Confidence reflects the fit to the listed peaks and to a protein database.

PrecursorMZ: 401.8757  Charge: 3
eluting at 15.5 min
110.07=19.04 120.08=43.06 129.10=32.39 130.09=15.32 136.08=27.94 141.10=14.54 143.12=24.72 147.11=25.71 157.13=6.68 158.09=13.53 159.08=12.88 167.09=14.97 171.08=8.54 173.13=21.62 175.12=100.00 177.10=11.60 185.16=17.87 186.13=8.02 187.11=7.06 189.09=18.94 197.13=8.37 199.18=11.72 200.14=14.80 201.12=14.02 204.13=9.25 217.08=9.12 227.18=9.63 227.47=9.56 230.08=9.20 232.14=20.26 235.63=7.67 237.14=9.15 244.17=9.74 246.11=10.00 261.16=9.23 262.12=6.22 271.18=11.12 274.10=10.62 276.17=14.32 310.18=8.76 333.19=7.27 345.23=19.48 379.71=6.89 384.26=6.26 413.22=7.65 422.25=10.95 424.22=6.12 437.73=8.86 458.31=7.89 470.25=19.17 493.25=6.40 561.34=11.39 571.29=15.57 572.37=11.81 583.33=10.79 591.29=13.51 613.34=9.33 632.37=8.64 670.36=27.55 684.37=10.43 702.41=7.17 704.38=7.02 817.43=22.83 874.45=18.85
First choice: LSEGFSIH(cam)TR [more likely than not]
Marked peaks: 175.12 (y1), 120.08 (imm F), 670.36 (y5), 817.43 (y6), 173.13 (a2), 470.25 (y3), 110.07 (imm H), 874.45 (y7), 276.17 (y2), 201.12 (b2), 158.09 (y1-NH3), 583.33 (y4), 274.10 (int(SEG)), 437.73 (y7++), 235.63 (y3++), 493.25 (y8-H2O++)

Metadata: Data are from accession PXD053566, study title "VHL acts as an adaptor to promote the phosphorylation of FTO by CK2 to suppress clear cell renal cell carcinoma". Source organism: Homo sapiens. Protein digestion was performed with trypsin. Instrument used: Q Exactive HF. Fragmentation used: HCD.